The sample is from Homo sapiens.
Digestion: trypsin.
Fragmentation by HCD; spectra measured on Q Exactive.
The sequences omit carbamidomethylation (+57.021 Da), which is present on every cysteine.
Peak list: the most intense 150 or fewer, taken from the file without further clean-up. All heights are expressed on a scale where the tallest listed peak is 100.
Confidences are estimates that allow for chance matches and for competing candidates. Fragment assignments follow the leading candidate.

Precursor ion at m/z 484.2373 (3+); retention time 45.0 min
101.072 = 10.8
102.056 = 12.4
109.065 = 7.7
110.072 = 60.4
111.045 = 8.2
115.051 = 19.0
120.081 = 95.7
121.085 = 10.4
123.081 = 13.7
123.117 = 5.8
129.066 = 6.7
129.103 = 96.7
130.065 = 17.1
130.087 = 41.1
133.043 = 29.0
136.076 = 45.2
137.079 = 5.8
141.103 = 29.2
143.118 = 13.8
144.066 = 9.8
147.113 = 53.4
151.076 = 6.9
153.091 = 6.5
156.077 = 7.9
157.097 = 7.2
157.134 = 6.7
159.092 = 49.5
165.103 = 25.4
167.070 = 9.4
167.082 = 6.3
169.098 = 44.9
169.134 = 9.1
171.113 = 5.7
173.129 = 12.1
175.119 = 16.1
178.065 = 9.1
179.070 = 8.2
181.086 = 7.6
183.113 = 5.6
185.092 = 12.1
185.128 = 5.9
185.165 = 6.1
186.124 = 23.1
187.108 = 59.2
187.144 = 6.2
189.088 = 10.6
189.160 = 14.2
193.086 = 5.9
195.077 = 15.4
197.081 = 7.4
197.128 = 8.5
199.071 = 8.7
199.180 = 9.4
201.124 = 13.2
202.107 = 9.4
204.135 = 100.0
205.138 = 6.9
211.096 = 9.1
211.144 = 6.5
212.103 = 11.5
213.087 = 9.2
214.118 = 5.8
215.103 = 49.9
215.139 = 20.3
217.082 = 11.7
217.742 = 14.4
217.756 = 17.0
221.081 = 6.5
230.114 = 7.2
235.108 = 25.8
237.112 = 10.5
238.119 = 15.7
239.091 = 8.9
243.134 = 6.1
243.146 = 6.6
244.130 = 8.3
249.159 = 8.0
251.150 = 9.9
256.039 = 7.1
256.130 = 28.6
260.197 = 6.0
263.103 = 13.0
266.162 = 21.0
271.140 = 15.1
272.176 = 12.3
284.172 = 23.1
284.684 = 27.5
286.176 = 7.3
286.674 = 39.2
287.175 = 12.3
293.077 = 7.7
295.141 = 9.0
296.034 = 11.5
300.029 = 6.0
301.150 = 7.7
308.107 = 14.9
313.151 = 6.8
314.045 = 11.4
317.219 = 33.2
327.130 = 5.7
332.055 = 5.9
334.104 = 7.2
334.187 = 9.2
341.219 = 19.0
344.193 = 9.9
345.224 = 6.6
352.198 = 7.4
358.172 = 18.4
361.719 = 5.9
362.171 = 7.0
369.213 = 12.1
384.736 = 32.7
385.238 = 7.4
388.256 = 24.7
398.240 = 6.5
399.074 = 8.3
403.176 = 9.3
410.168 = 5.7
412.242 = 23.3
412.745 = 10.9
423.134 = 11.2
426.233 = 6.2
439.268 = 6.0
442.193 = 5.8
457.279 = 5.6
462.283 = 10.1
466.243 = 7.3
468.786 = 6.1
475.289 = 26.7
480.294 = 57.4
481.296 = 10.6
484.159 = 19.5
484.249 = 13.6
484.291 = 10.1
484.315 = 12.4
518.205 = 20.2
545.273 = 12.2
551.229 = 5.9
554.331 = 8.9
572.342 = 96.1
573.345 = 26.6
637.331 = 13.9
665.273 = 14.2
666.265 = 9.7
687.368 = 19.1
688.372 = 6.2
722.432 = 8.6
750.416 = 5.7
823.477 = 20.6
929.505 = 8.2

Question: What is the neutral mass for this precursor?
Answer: From (m/z − 1.00728) × 3 we get 1449.690 Da.

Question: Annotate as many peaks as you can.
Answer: 147.11 y1, 204.14 y2, 317.22 y3, 388.26 y4, 475.29 y5, 572.34 y6, 286.67 y6++, 687.37 y7, 929.51 y8, 545.27 y9++, 215.10 b2, 362.17 b3, 129.10 y1-H2O, 130.09 y1-NH3, 186.12 y2-H2O, 457.28 y5-H2O, 554.33 y6-H2O, 187.11 a2, 238.12 internal PSA-H2O, 256.13 internal PSA, 369.21 internal PSAI, 423.13 internal DFC, 426.23 internal PSAIG, 518.21 internal CK[GG]D, 665.27 internal DFCK[GG], 120.08 imm(F), 133.04 imm(C(cam)), 121.09 imm(F) M+1, 205.14 y2 M+1, 287.18 y6++ M+1, 573.35 y6 M+1, 688.37 y7 M+1

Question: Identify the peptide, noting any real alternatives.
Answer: VDFCK[GG]DPSAIGK (firm)